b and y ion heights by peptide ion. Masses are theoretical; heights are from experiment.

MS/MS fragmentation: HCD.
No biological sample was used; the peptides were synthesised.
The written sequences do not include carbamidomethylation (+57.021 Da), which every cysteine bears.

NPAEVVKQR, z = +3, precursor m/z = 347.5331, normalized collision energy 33
175.1190 999 y1
216.1399 70 y3²⁺
265.6741 130 y4²⁺
303.1775 589 y2
315.2083 130 y5²⁺
379.7296 30 y6²⁺
415.2481 180 y7²⁺
431.2725 719 y3
463.7745 60 y8²⁺
530.3409 390 y4
629.4093 260 y5
758.4519 150 y6
829.4890 140 y7

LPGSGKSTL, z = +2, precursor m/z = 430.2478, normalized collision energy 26
132.1019 10 y1
211.1441 40 b2
364.7005 60 b8²⁺
373.7058 999 y8²⁺
505.2980 10 y5
592.3301 30 y6
649.3515 180 y7
728.3937 10 b8
746.4043 140 y8

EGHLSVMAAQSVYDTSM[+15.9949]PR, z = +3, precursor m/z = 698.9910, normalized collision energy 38
175.1190 357 y1
187.0713 36 b2
272.1717 571 y2
312.1610 54 b6²⁺
324.1302 678 b3
413.1998 196 b8²⁺
419.2071 232 y3
437.2143 375 b4
448.7184 71 b9²⁺
506.2391 571 y4
524.2463 339 b5
607.2868 553 y5
623.3148 464 b6
722.3138 660 y6
754.3552 731 b7
825.3923 999 b8
885.3771 803 y7
896.4294 464 b9
912.4006 196 b17²⁺
984.4455 71 y8
1071.4775 71 y9

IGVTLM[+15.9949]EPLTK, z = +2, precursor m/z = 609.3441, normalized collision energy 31
147.1128 110 y1
171.1128 380 b2
248.1605 180 y2
270.1812 190 b3
361.2445 30 y3
367.6913 20 y6²⁺
371.2289 160 b4
424.2333 150 y7²⁺
458.2973 659 y4
474.7572 200 y8²⁺
484.3130 30 b5
524.2914 100 y9²⁺
552.8021 20 y10²⁺
587.3399 210 y5
631.3484 20 b6
734.3753 719 y6
760.3909 90 b7
847.4594 519 y7
857.4437 20 b8
948.5070 999 y8
970.5278 20 b9
1047.5754 110 y9
1104.5969 470 y10

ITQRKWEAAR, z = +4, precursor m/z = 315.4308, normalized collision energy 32
175.1190 859 y1
246.1561 280 y2
317.1932 939 y3
348.8614 30 y8³⁺
382.5440 100 y9³⁺
446.2358 999 y4
458.7592 260 y7²⁺
522.7885 430 y8²⁺
632.3151 360 y5
760.4100 130 y6

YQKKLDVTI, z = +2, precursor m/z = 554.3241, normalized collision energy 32
132.1019 350 y1
233.1496 999 y2
292.1292 549 b2
388.7187 140 b6²⁺
420.2242 40 b3
438.2529 140 b7²⁺
472.7924 60 y8²⁺
488.7767 410 b8²⁺
548.3191 50 b4
661.4032 140 b5
688.4240 190 y6
776.4301 230 b6
816.5189 669 y7
875.4985 460 b7
944.5775 70 y8
976.5462 170 b8

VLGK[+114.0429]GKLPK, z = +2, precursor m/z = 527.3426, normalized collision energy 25
147.1128 70 y1
213.1598 290 b2
244.1656 559 y2
357.2496 100 y3
421.2664 669 y7²⁺
477.8084 480 y8²⁺
512.3191 170 b4
542.3661 200 y5
697.4355 170 b6
784.5040 70 y6
810.5196 579 b7
841.5254 999 y7

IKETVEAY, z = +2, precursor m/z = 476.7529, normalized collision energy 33
182.0812 999 y1
242.1863 50 b2
253.1183 270 y2
350.6974 10 b6²⁺
371.2289 60 b3
472.2766 30 b4
571.3450 50 b5
700.3876 70 b6
771.4247 50 b7
839.4146 40 y7

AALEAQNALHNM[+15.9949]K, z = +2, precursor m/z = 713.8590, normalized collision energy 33
143.0815 410 b2
147.1128 150 y1
256.1656 969 b3
294.1482 240 y2
365.1892 40 y6²⁺
385.2082 639 b4
408.1911 589 y3
456.2453 260 b5
486.2400 90 y8²⁺
521.7585 410 y9²⁺
545.2501 899 y4
567.2885 40 b11²⁺
584.3038 130 b6
586.2798 410 y10²⁺
640.8062 20 b12²⁺
642.8219 629 y11²⁺
658.3341 420 y5
678.3405 210 y12²⁺
698.3468 90 b7
729.3712 410 y6
769.3839 210 b8
843.4141 749 y7
882.4680 70 b9
971.4727 460 y8
1019.5269 170 b10
1042.5099 999 y9
1133.5698 110 b11
1171.5525 529 y10
1280.6052 40 b12
1284.6365 110 y11

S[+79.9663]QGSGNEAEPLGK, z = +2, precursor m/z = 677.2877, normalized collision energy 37
147.1128 50 y1
204.1343 360 y2
296.0642 20 b2
317.2183 80 y3
353.0857 10 b3
414.2711 999 y4
543.3137 90 y5
614.3508 130 y6
743.3934 70 y7
857.4363 40 y8
914.4578 100 y9
1001.4898 160 y10
1058.5112 140 y11